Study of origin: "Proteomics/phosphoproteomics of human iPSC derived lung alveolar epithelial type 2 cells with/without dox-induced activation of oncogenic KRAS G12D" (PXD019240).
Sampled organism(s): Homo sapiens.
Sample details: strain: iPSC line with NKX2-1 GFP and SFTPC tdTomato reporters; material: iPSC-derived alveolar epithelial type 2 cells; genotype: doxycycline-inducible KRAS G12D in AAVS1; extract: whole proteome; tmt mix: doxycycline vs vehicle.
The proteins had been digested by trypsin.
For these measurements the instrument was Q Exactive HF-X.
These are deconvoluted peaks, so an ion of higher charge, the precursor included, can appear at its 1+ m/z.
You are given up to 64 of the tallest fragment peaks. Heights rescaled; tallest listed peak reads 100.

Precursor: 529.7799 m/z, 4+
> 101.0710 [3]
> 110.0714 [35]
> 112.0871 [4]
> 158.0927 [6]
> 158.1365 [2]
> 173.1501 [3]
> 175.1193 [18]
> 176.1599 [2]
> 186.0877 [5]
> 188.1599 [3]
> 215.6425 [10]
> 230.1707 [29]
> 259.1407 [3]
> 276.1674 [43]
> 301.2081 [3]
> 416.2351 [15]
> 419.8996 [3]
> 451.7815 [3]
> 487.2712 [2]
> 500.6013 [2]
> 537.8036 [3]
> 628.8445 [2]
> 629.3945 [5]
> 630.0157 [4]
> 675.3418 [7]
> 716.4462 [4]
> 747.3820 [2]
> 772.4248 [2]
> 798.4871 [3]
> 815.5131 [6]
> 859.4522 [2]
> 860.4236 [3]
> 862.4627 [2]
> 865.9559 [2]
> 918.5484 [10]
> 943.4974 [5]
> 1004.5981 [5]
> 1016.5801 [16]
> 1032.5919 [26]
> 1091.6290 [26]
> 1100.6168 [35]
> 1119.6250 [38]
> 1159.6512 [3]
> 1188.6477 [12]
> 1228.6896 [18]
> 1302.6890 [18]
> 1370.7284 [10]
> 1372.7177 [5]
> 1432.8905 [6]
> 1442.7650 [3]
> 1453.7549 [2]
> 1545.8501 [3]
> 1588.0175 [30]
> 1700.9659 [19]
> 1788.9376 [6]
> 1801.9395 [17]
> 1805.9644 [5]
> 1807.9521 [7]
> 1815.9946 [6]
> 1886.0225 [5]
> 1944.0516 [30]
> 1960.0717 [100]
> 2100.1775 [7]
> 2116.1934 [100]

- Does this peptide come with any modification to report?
  Yes. Modification list: a TMT 6/10/11-plex tag on the N-terminus and a TMT 6/10/11-plex tag on K2.

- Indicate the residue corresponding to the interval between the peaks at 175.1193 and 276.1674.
  The two peaks differ by 101.0481; this matches threonine (T), residue mass 101.0477.

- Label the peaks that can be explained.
  175.12 -> y1 +R; 276.17 -> y2 +T; 675.34 -> y6; 860.42 -> y8 +NA; 918.55 -> b4; 1032.59 -> b5 +N; 1119.63 -> b6 +S; 628.84 -> b7²⁺ +H; 1370.73 -> b8 +N; 158.09 -> y1-NH3; 259.14 -> y2-NH3; 1004.60 -> a5; 1091.63 -> a6; 101.07 -> Imm-Q; 110.07 -> Imm-H; 112.09 -> Imm-R-NH3; 230.17 -> cleaved tag

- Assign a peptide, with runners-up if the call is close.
  [TMT6plex]-MK[TMT6plex]AENSHNAGQVDTR
How sure: very strong

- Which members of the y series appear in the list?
  y1, y2, y6 and y8.

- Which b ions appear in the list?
  b4, b5, b6, b7 and b8.

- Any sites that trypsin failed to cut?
  n = 1; after K2.

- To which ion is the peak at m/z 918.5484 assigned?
  The ion at m/z 918.5484 is b4, corresponding to the first 4 residues (MKAE), charge 1+.